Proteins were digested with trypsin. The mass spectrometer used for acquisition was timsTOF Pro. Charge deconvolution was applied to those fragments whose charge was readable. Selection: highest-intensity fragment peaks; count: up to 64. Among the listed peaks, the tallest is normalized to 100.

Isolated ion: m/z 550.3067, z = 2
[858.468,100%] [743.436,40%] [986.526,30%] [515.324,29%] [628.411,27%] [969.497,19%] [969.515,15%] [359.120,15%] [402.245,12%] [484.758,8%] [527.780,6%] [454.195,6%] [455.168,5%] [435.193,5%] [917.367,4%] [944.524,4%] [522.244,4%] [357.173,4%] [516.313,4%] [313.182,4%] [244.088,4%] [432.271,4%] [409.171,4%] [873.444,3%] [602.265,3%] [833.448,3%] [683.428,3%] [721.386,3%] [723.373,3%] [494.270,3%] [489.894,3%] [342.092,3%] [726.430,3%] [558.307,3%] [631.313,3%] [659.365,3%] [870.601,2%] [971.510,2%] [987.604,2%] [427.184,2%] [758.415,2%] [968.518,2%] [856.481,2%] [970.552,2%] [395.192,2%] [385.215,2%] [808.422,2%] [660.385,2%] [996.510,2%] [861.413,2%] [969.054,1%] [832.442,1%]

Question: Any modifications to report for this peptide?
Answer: No modifications to list.

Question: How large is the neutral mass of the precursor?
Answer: In daltons, 1098.599, from (m/z − 1.00728) × 2.

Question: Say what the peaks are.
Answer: 357.173 -> b3, 359.120 -> int. QDD, 385.215 -> y3-NH3, 402.245 -> y3, 454.195 -> b4-H2O, 484.758 -> y8-H2O^2, 515.324 -> y4, 628.411 -> y5, 743.436 -> y6, 858.468 -> y7, 968.518 -> y8-H2O, 969.497 -> y8-NH3, 986.526 -> y8

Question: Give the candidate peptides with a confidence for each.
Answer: IQDDIINLR
Probability correct: 99%